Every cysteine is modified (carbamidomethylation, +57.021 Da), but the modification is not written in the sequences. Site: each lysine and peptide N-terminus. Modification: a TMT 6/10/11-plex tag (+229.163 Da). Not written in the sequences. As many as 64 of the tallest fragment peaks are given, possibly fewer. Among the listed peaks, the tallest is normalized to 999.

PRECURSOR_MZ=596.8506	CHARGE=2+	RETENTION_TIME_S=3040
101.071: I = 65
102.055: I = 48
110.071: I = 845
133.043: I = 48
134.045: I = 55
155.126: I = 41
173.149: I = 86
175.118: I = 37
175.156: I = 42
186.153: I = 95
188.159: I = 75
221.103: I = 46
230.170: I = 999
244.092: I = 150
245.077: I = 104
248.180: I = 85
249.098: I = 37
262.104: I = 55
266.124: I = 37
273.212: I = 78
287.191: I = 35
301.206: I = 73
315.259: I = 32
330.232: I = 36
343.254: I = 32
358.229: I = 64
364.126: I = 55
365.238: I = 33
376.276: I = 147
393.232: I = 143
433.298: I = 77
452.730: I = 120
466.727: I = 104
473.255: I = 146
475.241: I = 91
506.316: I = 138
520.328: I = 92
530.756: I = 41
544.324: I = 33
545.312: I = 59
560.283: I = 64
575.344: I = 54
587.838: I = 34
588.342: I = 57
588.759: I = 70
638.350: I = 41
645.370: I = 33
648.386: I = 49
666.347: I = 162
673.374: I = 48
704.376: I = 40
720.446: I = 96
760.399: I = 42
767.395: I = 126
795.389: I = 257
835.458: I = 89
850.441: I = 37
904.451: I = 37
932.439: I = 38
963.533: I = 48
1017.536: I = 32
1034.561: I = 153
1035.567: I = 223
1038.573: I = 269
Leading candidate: QDSISGK
Match confidence: 75%
Could also be: nothing close
Measured neutral mass: 1191.687 Da
Ion assignments: y(1) at 376.276, y(2) at 433.298, y(3) at 520.328, y(5) at 720.446, b(1) at 358.229, b(2) at 473.255, b(3) at 560.283, b(4) at 673.374, b(5) at 760.399, a(1) at 330.232, precursor-H2O^2 at 587.838, precursor-NH3^2 at 588.342, imm Q at 101.071, cleaved tag at 230.170

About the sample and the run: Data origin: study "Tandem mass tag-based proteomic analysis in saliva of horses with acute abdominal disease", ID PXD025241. The specimen is from Equus caballus. Experimental condition: material: saliva; mixed conditions: acute abdominal disease and healthy horses with pooled internal standard. enzyme=trypsin. The peptides were measured on Q Exactive Plus.